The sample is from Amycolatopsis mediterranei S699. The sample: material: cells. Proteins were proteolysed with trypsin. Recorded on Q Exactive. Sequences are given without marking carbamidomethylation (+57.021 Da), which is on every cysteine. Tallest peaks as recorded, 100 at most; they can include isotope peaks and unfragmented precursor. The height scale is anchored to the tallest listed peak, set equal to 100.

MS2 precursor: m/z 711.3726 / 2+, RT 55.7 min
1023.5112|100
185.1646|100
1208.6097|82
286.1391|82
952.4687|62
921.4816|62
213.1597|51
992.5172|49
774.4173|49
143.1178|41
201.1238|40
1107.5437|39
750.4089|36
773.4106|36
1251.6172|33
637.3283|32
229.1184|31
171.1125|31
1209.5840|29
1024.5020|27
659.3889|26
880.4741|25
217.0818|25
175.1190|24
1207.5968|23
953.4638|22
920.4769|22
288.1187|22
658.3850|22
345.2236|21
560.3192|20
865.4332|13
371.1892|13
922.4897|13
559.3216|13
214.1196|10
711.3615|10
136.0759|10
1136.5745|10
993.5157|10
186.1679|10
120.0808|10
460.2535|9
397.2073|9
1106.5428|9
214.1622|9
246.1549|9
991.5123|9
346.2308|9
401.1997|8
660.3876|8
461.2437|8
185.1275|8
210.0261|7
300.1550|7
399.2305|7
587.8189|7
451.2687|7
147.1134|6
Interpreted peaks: 175.1190 is y1, 451.2687 is y3, 637.3283 is y5, 750.4089 is y6, 865.4332 is y7, 952.4687 is y8, 1023.5112 is y9, 1136.5745 is y10, 1251.6172 is y11, 171.1125 is b2, 286.1391 is b3, 399.2305 is b4, 143.1178 is a2, 711.3615 is parent++, 300.1550 is int. ADI, 371.1892 is int. ADIA, 136.0759 is Imm-Y, 953.4638 is y8 M+1
Candidate: VADIASDIGEYIR - 90%
Theoretical neutral mass: 1420.7198 Da
Backbone bonds with an ion: 9 of 12
Source protein: XRE family transcriptional regulator (RAM_02190, A0A9R0NQT0)
Residues: 4-16
Another precursor seems to contribute: VLTDAFDVVDVAR, 2+, precursor 710.38. Ions: 213.1597 is b2, 246.1549 is y2, 345.2236 is y3, 460.2535 is y4, 559.3216 is y5, 658.3850 is y6, 773.4106 is y7, 920.4769 is y8, 991.5123 is y9, 1106.5428 is y10, 1207.5968 is y11